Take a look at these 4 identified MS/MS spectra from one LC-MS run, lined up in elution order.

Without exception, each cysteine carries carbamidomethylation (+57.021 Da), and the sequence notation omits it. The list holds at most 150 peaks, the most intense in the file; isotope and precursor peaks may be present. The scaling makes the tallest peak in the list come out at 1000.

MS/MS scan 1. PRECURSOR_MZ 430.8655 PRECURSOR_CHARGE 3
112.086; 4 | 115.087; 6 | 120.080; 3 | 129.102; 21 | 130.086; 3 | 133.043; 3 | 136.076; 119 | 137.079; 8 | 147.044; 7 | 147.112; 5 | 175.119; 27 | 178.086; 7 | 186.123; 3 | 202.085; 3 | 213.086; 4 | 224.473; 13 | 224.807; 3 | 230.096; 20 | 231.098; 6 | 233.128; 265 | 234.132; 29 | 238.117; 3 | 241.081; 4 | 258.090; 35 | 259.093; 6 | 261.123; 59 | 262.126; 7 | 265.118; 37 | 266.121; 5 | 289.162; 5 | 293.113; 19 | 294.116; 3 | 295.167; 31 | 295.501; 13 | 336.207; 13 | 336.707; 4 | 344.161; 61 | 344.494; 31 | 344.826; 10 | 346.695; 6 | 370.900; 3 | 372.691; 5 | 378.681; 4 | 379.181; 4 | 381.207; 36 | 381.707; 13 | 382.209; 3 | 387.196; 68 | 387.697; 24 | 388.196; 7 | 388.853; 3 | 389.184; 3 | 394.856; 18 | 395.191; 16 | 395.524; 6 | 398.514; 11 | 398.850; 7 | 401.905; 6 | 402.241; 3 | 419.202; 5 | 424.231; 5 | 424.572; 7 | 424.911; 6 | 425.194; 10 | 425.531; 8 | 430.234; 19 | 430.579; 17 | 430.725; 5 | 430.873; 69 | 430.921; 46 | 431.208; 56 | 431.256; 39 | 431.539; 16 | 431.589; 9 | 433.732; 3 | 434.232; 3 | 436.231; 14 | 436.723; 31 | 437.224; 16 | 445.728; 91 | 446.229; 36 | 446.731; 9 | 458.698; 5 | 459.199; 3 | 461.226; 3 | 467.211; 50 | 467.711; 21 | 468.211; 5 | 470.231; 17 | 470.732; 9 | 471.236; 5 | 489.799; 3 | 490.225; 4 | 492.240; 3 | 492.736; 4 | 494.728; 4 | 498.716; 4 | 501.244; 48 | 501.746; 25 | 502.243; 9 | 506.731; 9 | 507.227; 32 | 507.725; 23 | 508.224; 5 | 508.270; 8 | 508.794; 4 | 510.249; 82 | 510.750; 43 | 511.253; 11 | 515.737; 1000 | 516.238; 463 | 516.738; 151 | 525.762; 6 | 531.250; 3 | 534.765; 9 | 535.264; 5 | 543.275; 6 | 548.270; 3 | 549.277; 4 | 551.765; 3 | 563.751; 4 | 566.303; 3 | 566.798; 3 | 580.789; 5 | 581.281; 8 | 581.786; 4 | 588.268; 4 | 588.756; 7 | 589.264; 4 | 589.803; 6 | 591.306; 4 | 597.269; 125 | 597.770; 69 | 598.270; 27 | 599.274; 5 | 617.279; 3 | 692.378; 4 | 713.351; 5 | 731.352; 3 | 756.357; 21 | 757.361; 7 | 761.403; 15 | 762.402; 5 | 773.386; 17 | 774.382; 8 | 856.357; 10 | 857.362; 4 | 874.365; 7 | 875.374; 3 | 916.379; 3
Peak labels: y1+ +R = 175.12, y4+ +CGR = 548.27, y6+ +PQ = 773.39, y6++ = 387.20, y7++ +C = 467.21, y8++ +P = 515.74, y8+++ = 344.16, y9++ +Y = 597.27, y9+++ = 398.51, b2+ +PY = 261.12, y4-NH3+ = 531.25, y6-NH3+ = 756.36, y6-NH3++ = 378.68, y7-NH3++ = 458.70, y8-NH3++ = 507.23, y9-NH3++ = 588.76, a2+ = 233.13, parent-NH3+++ = 425.19, internal PC-CO = 230.10, internal PC = 258.09, internal PQCGR = 599.27, R-NH3 immonium = 112.09, C(cam) immonium = 133.04, Y immonium = 136.08, Y immonium iso1 = 137.08, internal PC-CO iso1 = 231.10, a2+ iso1 = 234.13, internal PC iso1 = 259.09, b2+ iso1 = 262.13, y8+++ iso1 = 344.49, y8+++ iso2 = 344.83, y6-NH3++ iso1 = 379.18, y6++ iso1 = 387.70, y6++ iso2 = 388.20, y9+++ iso1 = 398.85, parent-NH3+++ iso1 = 425.53, y7-NH3++ iso1 = 459.20, y7++ iso1 = 467.71, y7++ iso2 = 468.21, y8-NH3++ iso1 = 507.73, y8-NH3++ iso2 = 508.22, y8++ iso1 = 516.24, y8++ iso2 = 516.74, y9++ iso1 = 597.77, y9++ iso2 = 598.27, y6-NH3+ iso1 = 757.36
Call: PYPCPQCGRR (0.99)

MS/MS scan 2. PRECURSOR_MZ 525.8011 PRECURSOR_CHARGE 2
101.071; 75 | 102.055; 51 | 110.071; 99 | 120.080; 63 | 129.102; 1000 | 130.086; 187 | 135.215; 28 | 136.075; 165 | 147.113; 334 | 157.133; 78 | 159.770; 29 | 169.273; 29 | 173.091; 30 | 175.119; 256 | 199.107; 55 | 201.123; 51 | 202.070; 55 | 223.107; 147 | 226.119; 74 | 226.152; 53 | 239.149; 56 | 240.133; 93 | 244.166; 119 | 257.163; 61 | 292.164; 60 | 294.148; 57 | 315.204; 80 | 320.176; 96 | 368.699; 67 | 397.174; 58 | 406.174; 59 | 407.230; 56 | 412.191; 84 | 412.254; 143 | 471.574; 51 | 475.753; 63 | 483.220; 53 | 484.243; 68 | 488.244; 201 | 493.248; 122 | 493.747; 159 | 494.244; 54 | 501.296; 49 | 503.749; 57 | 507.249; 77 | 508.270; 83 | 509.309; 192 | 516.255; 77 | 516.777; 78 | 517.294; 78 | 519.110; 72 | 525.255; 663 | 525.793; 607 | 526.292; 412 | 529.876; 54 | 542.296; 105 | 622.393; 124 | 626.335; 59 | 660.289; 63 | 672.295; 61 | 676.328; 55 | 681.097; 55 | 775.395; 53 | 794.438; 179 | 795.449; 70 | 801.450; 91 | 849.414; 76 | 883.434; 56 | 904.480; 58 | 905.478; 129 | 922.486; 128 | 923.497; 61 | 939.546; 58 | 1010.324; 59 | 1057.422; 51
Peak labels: y1+ +K = 147.11, y3+ +PA = 315.20, y4+ +P = 412.25, y5+ +P = 509.31, y6+ +L = 622.39, y8+ +GD = 794.44, y9+ +Q = 922.49, b2+ +KQ = 257.16, b5+ +GDL = 542.30, b6++ +P = 320.18, b7++ +P = 368.70, b9+ +PA = 904.48, y1-H2O+ = 129.10, y1-NH3+ = 130.09, y2-NH3+ = 201.12, y9-NH3+ = 905.48, b2-H2O+ = 239.15, b2-NH3+ = 240.13, parent-NH3++ = 517.29, internal PPP = 292.16, Q immonium = 101.07, y9+ iso1 = 923.50
Call: KQGDLPPPAK (0.99)

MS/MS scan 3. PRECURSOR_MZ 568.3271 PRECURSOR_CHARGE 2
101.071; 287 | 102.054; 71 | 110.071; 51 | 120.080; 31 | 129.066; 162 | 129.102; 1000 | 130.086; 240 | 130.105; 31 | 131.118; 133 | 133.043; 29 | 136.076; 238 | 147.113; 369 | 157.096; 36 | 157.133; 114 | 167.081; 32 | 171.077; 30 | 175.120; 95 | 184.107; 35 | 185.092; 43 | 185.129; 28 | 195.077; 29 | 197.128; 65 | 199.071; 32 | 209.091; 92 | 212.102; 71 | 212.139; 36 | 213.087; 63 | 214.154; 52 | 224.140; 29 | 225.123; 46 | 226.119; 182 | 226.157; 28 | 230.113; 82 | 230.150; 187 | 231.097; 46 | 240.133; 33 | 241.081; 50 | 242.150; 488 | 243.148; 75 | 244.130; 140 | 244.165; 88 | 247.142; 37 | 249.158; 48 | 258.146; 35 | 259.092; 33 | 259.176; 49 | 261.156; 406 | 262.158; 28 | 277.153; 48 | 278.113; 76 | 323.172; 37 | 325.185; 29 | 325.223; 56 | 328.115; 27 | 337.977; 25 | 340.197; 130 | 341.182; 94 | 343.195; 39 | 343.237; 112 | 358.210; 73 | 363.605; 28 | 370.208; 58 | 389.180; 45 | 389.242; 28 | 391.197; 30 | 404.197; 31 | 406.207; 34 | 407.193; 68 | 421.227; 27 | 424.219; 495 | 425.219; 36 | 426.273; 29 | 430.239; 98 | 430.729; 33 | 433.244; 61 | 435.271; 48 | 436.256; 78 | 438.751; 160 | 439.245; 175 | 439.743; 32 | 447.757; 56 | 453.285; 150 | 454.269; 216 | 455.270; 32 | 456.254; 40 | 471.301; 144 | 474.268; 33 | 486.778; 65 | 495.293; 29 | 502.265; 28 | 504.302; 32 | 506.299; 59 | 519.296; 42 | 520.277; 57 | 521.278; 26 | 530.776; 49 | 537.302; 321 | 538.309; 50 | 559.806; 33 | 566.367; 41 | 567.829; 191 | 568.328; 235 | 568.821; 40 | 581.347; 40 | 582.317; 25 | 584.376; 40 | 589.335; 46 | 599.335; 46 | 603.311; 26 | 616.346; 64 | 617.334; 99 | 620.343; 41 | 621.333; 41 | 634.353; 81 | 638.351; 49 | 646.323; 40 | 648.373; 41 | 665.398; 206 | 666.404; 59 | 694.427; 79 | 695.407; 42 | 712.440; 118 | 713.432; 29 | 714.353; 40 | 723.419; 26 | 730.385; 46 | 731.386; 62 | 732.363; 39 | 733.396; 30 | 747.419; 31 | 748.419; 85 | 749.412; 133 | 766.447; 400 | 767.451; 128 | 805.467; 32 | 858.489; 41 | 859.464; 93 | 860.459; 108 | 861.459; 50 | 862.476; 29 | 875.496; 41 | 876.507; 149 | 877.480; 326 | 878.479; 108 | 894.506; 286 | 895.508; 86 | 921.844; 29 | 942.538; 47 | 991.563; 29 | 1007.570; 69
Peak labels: y1+ +K = 147.11, y2+ +N = 261.16, y3+ +Y = 424.22, y4+ +I = 537.30, y5+ +K = 665.40, y6+ +T = 766.45, y7+ +Q = 894.51, y7++ = 447.76, y8++ +I = 504.30, b2+ +GA = 129.07, b3+ +I = 242.15, b4+ +Q = 370.21, b7+ +TKI = 712.44, b8+ +Y = 875.50, y1-H2O+ = 129.10, y1-NH3+ = 130.09, y2-NH3+ = 244.13, y3-H2O+ = 406.21, y3-NH3+ = 407.19, y4-H2O+ = 519.30, y4-NH3+ = 520.28, y5-NH3+ = 648.37, y6-NH3+ = 749.41, y7-NH3+ = 877.48, y7-H2O++ = 438.75, y7-NH3++ = 439.25, y8-H2O++ = 495.29, b3-H2O+ = 224.14, b7-H2O+ = 694.43, b7-NH3+ = 695.41, a2+ = 101.07, a3+ = 214.15, parent++ = 568.33, internal AI-CO = 157.13, internal AI = 185.13, internal QT-H2O = 212.10, internal TK-H2O = 212.14, internal QT = 230.11, internal TK = 230.15, internal IY-CO = 249.16, internal IY = 277.15, internal YN = 278.11, internal IQT-H2O = 325.19, internal QTK-H2O = 340.20, internal IQT = 343.20, internal QTK = 358.21, internal IYN = 391.20, internal TKIY = 506.30, Y immonium = 136.08, y1-H2O+ iso1 = 130.11, y2+ iso1 = 262.16, y3+ iso1 = 425.22, y7-NH3++ iso1 = 439.74, y4-NH3+ iso1 = 521.28, y4+ iso1 = 538.31, y5+ iso1 = 666.40, y6+ iso1 = 767.45, y7-NH3+ iso1 = 878.48, y7+ iso1 = 895.51
Call: GAIQTKIYNK (0.99)

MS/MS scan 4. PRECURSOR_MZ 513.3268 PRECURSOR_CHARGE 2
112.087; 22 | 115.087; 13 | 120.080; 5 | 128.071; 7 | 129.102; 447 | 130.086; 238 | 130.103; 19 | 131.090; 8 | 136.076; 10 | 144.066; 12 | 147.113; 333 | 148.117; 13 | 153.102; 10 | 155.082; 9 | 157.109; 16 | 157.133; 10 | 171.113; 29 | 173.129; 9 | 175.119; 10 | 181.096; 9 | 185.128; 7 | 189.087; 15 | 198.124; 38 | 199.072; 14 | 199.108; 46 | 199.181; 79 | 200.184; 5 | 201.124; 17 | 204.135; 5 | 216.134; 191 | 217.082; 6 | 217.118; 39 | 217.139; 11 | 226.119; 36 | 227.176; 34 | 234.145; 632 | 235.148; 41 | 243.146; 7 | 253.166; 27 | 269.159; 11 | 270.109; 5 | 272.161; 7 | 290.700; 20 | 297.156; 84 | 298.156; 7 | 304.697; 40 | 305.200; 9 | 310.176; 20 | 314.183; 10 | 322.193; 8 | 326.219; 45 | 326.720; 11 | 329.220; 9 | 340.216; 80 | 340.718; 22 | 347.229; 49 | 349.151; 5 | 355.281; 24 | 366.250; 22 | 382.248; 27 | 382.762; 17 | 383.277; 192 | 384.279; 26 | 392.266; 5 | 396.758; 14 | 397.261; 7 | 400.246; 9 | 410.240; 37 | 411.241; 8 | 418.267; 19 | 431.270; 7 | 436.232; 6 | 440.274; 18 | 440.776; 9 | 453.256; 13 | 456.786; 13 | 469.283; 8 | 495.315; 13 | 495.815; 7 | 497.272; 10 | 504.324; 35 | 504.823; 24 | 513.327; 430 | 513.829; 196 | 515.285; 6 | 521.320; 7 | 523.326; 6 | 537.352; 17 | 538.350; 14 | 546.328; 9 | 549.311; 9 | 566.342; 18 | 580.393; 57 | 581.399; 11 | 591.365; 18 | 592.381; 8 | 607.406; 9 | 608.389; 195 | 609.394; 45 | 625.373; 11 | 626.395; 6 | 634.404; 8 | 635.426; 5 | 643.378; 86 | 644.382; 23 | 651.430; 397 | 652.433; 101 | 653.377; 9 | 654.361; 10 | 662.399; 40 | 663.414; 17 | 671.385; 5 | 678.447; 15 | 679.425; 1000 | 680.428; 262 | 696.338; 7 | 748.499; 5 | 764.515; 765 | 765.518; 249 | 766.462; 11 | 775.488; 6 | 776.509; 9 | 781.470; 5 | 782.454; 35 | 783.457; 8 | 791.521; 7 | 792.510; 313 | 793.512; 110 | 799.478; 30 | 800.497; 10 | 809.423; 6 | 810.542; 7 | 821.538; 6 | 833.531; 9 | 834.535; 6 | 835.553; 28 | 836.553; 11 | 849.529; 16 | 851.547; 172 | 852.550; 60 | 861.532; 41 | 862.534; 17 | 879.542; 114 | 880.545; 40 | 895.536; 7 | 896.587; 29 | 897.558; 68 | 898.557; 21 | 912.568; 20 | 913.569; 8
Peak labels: y1+ +K = 147.11, y2+ +S = 234.15, y3+ +I = 347.23, y4+ +A = 418.27, y6+ +GA = 546.33, y7+ +P = 643.38, y7++ = 322.19, y8+ +R = 799.48, y8++ = 400.25, y9+ +L = 912.57, y9++ = 456.79, b2+ +LL = 227.18, b3+ +R = 383.28, b5+ +PG = 537.35, b6+ +A = 608.39, b6++ = 304.70, b7+ +A = 679.43, b7++ = 340.22, b8+ +I = 792.51, b8++ = 396.76, b9+ +S = 879.54, b9++ = 440.27, y1-H2O+ = 129.10, y1-NH3+ = 130.09, y2-H2O+ = 216.13, y2-NH3+ = 217.12, y3-H2O+ = 329.22, y7-H2O+ = 625.37, y8-H2O+ = 781.47, y8-NH3+ = 782.45, y9-NH3+ = 895.54, b3-NH3+ = 366.25, b6-NH3+ = 591.37, b7-NH3+ = 662.40, b8-NH3+ = 775.49, b9-H2O+ = 861.53, b9-H2O++ = 431.27, a2+ = 199.18, a3+ = 355.28, a6+ = 580.39, a7+ = 651.43, a8+ = 764.52, a9+ = 851.55, parent-H2O++ = 504.32, parent++ = 513.33, internal PG = 155.08, internal AI-CO = 157.13, internal IS-CO = 173.13, internal AI = 185.13, internal IS = 201.12, internal PGA = 226.12, internal AIS = 272.16, internal PGAA = 297.16, internal PGAAI = 410.24, internal PGAAIS = 497.27, R-NH3 immonium = 112.09, y1-NH3+ iso1 = 131.09, y1+ iso1 = 148.12, a2+ iso1 = 200.18, y2-H2O+ iso1 = 217.14, y2+ iso1 = 235.15, internal PGAA iso1 = 298.16, b6++ iso1 = 305.20, b7++ iso1 = 340.72, b3+ iso1 = 384.28, b8++ iso1 = 397.26, internal PGAAI iso1 = 411.24, b9++ iso1 = 440.78, parent-H2O++ iso1 = 504.82, parent++ iso1 = 513.83, a6+ iso1 = 581.40, b6+ iso1 = 609.39, y7+ iso1 = 644.38, a7+ iso1 = 652.43, b7+ iso1 = 680.43, a8+ iso1 = 765.52, y8-NH3+ iso1 = 783.46, b8+ iso1 = 793.51, a9+ iso1 = 852.55, b9-H2O+ iso1 = 862.53, b9+ iso1 = 880.55, y9+ iso1 = 913.57
Call: LLRPGAAISK (0.99)

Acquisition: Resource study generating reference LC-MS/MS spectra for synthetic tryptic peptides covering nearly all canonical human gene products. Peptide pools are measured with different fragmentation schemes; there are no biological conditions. Recorded for this sample: run type: standard. Fragmentation = HCD. These are synthetic peptides, not a digest.